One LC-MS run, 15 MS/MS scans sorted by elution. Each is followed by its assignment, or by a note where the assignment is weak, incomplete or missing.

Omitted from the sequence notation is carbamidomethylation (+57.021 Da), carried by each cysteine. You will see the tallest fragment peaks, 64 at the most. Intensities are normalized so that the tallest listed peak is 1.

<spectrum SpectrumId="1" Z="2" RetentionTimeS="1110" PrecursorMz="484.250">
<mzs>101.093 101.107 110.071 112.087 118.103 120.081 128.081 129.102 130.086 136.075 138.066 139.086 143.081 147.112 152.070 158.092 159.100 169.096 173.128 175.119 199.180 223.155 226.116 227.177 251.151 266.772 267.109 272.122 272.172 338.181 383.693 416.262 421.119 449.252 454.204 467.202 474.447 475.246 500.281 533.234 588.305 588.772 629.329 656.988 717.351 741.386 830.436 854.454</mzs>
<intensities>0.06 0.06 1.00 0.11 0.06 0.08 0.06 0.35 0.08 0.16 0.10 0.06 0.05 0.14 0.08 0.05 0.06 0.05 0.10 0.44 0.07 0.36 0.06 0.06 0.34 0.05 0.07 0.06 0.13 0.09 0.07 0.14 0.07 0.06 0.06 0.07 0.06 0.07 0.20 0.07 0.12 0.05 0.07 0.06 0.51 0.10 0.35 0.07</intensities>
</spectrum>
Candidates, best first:
  HLEGDLQR | 0.80
  another sequence or form | 0.20
Peak identities: 110.071 = H immonium; 112.087 = R-17 immonium; 158.092 = y1-17; 175.119 = y1; 223.155 = a2; 251.151 = b2; 416.262 = y3; 475.246 = precursor-18^2+; 588.305 = y5; 717.351 = y6; 830.436 = y7

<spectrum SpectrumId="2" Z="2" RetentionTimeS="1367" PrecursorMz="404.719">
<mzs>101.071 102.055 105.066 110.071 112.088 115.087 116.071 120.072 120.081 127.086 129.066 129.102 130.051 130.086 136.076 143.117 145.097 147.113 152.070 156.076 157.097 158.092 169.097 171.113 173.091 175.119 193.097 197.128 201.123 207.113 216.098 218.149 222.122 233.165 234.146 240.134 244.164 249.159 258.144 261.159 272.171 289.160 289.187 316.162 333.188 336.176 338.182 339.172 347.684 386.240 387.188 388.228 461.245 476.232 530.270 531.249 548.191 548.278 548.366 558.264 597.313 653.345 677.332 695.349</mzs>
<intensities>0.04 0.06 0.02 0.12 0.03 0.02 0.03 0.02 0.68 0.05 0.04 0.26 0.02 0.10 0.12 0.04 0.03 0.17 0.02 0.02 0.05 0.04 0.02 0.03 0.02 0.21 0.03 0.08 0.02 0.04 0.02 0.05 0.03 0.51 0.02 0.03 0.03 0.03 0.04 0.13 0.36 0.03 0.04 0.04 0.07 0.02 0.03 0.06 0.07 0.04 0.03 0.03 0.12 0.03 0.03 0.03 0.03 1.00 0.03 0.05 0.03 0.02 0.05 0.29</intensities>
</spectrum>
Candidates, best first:
  LFSQSAR | 0.90
Modifications: none
Peak identities: 101.071 = Q immonium; 112.088 = R-17 immonium; 120.081 = F immonium; 158.092 = y1-17; 175.119 = y1; 216.098 = internal-SQ; 222.122 = y4-18^2+; 233.165 = a2; 261.159 = b2; 316.162 = y3-17; 333.188 = y3; 339.172 = y6-18^2+; 461.245 = y4; 530.270 = y5-18; 531.249 = y5-17; 548.278 = y5; 677.332 = y6-18; 695.349 = y6

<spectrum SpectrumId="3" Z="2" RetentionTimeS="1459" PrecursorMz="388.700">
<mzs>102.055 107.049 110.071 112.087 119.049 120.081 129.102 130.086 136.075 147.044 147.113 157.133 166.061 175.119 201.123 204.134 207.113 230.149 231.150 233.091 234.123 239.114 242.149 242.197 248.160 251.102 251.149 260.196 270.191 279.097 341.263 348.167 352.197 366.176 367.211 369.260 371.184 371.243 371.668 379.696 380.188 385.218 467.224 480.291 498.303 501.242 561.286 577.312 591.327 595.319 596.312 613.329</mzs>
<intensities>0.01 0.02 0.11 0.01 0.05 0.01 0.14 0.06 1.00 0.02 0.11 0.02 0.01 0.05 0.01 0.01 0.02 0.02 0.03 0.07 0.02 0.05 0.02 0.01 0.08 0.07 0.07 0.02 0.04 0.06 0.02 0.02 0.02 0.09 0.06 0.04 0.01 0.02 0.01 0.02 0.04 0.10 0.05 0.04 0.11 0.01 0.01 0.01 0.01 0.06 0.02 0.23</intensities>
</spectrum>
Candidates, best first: not identified

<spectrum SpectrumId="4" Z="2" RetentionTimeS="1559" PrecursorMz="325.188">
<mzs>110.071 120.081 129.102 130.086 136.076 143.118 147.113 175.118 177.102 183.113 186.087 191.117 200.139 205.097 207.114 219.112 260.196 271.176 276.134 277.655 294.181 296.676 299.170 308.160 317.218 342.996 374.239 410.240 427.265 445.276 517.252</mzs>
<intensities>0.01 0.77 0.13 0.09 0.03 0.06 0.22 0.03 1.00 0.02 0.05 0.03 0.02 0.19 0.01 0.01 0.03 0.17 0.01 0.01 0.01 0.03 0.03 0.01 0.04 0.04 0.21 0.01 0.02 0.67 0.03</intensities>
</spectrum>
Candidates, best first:
  GFAGGIK | 0.95
Modifications: none
Peak identities: 120.081 = F immonium; 129.102 = y1-18; 130.086 = y1-17; 147.113 = y1; 177.102 = a2; 186.087 = internal-AGG; 191.117 = internal-FA-28; 205.097 = b2; 219.112 = internal-FA; 260.196 = y2; 276.134 = b3; 296.676 = y6^2+; 299.170 = internal-AGGI; 317.218 = y3; 374.239 = y4; 445.276 = y5

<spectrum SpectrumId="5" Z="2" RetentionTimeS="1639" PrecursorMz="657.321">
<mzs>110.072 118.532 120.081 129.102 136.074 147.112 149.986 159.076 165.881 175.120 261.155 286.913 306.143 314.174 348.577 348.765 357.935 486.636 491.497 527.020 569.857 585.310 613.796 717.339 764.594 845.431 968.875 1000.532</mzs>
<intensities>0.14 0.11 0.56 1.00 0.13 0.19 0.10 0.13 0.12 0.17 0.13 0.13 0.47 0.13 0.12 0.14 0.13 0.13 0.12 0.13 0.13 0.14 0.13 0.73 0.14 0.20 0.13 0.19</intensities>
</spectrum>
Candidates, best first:
  SAFYKPETENK | 0.98
Modifications: none
Peak identities: 120.081 = F immonium; 129.102 = y1-18; 136.074 = Y immonium; 147.112 = y1; 159.076 = b2; 261.155 = y2; 306.143 = b3; 717.339 = y6; 845.431 = y7

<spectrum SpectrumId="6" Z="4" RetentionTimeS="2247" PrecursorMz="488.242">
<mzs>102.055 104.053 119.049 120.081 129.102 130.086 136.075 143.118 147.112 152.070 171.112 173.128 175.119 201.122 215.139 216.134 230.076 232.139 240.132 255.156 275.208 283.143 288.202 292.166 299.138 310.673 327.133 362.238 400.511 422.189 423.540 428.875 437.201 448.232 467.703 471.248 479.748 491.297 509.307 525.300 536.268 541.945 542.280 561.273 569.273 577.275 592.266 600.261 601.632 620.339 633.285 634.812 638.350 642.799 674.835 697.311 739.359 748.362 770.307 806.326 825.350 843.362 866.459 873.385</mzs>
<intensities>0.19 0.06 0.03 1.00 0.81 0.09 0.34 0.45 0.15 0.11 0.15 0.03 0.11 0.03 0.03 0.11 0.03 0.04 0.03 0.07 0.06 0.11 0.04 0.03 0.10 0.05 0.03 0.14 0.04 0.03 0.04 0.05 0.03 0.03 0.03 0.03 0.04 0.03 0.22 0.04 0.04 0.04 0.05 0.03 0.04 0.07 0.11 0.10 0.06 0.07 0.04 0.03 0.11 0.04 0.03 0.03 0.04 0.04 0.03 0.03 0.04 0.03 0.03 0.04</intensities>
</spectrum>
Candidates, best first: none found

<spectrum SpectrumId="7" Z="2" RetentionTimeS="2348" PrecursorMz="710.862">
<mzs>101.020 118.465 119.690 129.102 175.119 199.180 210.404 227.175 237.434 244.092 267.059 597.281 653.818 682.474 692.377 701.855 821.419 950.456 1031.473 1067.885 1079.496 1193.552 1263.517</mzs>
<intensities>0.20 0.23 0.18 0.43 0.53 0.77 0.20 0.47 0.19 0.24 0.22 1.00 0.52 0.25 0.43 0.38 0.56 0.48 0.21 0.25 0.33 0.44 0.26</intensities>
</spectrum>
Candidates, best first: unidentified

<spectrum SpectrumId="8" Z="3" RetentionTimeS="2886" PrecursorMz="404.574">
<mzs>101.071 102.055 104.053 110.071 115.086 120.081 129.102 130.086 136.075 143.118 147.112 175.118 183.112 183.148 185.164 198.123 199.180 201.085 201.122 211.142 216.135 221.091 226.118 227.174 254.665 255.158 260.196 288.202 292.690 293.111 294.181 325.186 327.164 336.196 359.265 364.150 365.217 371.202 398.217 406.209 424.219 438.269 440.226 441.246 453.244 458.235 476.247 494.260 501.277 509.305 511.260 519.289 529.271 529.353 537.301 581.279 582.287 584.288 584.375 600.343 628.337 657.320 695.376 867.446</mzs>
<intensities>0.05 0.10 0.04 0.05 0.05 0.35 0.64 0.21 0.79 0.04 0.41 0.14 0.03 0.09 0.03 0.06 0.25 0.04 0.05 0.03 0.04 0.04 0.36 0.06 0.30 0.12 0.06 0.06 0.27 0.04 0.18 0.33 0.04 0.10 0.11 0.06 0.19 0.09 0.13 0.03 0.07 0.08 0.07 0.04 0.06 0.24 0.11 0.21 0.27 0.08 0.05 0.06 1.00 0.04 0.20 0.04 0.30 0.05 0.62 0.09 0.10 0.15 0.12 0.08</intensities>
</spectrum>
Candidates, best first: unknown

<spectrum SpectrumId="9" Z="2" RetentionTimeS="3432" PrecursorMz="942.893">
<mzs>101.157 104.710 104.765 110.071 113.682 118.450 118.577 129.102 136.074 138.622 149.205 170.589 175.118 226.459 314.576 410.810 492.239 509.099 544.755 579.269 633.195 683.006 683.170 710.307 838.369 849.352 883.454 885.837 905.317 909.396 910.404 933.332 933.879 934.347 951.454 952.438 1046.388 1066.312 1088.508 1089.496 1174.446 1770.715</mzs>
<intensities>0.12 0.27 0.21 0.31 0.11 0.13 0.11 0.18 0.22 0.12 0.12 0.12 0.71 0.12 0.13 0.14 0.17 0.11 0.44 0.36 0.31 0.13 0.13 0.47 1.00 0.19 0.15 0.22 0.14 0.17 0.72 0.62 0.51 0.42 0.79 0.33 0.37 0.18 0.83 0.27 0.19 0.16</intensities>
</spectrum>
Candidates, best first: no reliable match

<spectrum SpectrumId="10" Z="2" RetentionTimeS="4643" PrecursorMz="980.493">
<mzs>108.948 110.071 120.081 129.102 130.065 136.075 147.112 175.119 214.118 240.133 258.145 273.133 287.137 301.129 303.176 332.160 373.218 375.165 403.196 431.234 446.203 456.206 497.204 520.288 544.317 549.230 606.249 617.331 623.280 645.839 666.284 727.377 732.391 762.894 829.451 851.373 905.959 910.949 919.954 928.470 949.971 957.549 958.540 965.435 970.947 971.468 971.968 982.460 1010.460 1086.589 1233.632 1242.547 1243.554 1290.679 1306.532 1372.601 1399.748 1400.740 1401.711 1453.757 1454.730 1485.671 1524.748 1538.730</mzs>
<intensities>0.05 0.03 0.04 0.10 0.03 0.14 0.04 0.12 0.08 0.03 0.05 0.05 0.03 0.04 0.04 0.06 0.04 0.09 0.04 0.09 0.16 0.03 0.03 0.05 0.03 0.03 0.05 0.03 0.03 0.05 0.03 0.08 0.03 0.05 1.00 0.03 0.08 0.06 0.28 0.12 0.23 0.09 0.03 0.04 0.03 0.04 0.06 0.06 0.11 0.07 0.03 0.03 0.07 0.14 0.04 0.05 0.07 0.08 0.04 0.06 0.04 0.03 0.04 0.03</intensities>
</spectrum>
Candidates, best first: not identified

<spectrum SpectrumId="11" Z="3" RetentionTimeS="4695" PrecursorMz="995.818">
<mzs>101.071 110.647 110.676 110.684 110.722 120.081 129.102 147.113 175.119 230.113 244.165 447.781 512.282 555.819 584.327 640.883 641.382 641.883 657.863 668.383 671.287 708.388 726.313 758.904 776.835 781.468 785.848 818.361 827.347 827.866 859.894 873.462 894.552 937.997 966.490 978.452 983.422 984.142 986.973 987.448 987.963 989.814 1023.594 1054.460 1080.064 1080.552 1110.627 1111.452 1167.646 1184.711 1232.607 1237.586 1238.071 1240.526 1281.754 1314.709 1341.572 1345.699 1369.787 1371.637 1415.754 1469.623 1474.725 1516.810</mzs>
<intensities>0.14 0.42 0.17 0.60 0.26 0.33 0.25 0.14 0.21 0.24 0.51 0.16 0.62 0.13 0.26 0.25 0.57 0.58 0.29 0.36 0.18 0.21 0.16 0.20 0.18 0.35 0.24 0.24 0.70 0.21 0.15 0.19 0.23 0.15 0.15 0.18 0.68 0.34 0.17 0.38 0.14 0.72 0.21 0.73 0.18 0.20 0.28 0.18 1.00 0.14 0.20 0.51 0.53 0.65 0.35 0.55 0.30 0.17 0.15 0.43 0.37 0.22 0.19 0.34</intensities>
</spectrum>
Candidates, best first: not identified

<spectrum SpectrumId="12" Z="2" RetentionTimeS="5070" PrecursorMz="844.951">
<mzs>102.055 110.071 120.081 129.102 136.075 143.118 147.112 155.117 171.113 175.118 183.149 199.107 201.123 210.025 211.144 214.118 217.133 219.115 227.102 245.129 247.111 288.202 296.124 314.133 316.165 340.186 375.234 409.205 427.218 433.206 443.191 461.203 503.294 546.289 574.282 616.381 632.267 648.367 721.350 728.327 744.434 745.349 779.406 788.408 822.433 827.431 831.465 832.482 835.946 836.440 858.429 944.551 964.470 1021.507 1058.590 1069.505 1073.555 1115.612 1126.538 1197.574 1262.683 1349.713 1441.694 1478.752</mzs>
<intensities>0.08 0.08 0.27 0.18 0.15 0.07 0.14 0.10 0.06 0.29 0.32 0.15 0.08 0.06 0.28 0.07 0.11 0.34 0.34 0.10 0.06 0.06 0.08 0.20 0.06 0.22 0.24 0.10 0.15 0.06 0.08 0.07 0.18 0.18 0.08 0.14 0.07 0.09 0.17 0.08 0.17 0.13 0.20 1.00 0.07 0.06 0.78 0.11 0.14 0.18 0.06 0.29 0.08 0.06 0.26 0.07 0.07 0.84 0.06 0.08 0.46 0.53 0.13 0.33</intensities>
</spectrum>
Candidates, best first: unassigned

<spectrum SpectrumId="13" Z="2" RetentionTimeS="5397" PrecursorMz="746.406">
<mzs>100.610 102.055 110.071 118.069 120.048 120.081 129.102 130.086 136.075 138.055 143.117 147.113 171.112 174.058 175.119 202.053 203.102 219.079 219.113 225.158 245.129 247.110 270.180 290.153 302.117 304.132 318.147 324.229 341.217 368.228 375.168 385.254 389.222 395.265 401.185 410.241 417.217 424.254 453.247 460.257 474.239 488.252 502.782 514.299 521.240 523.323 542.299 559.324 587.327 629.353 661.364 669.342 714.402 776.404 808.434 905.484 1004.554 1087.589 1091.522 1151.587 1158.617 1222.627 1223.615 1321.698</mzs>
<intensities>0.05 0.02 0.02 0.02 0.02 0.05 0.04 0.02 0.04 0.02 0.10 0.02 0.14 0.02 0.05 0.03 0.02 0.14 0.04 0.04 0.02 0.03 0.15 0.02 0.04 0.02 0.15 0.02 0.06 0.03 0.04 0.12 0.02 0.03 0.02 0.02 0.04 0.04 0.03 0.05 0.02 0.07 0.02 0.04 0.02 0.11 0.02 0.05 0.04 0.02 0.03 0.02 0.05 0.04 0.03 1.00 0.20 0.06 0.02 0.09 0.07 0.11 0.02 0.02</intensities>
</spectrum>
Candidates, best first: unidentified

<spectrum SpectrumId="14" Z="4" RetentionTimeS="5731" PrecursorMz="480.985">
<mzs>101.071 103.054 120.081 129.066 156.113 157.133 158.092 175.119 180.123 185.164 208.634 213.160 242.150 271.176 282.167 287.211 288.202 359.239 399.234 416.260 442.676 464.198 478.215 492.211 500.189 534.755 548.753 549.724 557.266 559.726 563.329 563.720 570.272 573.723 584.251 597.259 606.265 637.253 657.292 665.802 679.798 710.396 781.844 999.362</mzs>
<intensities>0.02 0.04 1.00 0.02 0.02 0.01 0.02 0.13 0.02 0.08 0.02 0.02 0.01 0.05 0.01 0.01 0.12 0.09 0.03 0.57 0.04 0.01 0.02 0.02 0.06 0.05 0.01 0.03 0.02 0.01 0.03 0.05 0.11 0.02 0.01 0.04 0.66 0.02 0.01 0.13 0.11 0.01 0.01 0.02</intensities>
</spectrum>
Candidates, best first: not identified

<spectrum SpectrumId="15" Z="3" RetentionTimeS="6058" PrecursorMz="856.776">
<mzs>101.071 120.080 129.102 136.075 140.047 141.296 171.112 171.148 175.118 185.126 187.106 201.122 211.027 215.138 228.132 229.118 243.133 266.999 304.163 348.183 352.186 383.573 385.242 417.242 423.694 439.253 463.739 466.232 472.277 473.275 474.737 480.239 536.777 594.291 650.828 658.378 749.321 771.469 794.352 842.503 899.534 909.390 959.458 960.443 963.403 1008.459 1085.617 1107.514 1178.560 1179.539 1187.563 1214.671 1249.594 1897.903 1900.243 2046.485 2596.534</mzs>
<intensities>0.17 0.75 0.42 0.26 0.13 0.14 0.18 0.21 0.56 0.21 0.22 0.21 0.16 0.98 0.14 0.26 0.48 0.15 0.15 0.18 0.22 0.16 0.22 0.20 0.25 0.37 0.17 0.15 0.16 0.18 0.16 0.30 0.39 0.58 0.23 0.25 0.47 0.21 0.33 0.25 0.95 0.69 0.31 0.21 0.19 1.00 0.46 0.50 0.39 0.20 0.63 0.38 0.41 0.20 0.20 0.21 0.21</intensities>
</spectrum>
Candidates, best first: unidentified

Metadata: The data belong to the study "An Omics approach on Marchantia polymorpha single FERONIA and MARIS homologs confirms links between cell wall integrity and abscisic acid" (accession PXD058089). Source organism: Marchantia polymorpha. The sample: run type: fraction series; material: thallus with rhizoids; pooled conditions: Tak-1, Tak-2, Mpfer-1, Mpmri-1; extract: strong cation exchange fractionation; fraction: SCX fraction 8. Peptides were generated by digestion with trypsin. MS instrument: Q Exactive Plus | fragmentation: HCD.